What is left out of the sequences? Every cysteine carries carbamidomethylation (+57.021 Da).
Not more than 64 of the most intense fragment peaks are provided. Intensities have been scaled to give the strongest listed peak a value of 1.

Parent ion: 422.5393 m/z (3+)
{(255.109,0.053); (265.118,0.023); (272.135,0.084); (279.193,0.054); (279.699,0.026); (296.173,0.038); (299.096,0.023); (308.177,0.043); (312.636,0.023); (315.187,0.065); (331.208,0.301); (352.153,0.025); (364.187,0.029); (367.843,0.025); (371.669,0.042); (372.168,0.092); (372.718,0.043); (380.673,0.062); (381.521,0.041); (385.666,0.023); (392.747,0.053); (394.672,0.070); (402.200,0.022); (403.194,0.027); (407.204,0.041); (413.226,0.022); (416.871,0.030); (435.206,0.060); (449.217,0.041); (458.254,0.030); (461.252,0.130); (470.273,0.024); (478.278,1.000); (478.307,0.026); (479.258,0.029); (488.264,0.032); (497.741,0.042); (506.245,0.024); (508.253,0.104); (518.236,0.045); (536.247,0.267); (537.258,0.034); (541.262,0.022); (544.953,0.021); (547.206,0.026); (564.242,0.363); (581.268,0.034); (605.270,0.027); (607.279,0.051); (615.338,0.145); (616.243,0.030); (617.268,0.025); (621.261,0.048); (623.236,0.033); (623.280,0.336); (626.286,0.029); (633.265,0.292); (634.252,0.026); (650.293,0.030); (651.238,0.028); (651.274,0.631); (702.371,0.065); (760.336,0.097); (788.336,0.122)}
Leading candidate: DRYESHFGVR - 0.99
Chemical formula: C55H80N18O17
Precursor mass error: +0.9 ppm
Explained intensity: 75%
Bonds covered: 6 of 9
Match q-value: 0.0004
Precursor neutral mass: 1264.596 Da
Peak identities: 478.278 [y(4)] | 651.274 [b(5)] | 564.242 [b(4)] | 623.280 [a(5)] | 331.208 [y(3)] | 633.265 [b(5)-H2O] | 536.247 [a(4)] | 615.338 [y(5)] | 461.252 [y(4)-NH3] | 788.336 [b(6)] | 760.336 [a(6)] | 372.168 [int SHF] | 272.135 [b(2)] | 394.672 [b(6)++] | 702.371 [y(6)] | 435.206 [b(3)] | 255.109 [b(2)-NH3] | 308.177 [y(5)++] | 497.741 [y(8)++] | 449.217 [int RYE] | 407.204 [a(3)] | 634.252 [b(5)-NH3] | 385.666 [b(6)-H2O++]

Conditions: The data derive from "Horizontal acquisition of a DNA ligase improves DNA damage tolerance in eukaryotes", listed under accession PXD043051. The sample analysed here came from Adineta vaga. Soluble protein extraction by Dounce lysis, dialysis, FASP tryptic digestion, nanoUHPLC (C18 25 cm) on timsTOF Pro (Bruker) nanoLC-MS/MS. Conditions of this sample: material: whole animal soluble protein extract. Protease for the digest: trypsin. Acquired on timsTOF Pro.